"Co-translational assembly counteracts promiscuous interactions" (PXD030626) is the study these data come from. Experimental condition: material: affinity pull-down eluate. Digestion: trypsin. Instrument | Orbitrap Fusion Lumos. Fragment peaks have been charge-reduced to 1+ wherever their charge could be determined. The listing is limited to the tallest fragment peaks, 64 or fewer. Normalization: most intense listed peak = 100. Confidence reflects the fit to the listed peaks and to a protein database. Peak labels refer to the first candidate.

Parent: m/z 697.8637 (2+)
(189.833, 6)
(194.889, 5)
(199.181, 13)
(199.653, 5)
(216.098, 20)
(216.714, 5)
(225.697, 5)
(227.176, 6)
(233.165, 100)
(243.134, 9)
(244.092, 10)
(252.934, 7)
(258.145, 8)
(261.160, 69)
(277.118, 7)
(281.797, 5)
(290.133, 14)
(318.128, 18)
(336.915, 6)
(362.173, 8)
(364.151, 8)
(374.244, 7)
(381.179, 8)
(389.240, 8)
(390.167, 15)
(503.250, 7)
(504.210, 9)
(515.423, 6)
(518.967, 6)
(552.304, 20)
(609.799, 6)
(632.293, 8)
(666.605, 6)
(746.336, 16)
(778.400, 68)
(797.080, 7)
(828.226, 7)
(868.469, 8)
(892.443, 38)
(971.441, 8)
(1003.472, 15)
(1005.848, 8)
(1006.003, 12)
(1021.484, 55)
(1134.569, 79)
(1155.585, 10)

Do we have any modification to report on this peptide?
Nope.

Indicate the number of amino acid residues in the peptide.
A total of 11 residues.

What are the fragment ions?
y3: 389.240
y4: 552.304
y6: 778.400
y7: 892.443
y8: 1021.484
y9: 1134.569
b2: 261.160
b3: 374.244
y2-H2O: 258.145
y8-H2O: 1003.472
a2: 233.165
int. LI-CO: 199.181
int. EN-CO: 216.098
int. LI: 227.176
int. IE: 243.134
int. EN: 244.092
int. PEY: 390.167
int. PEYI: 503.250
int. NPEY: 504.210
int. PEYIE: 632.293

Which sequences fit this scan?
- FLIENPEYIEK | confident, 99%

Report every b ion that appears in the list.
b2 and b3.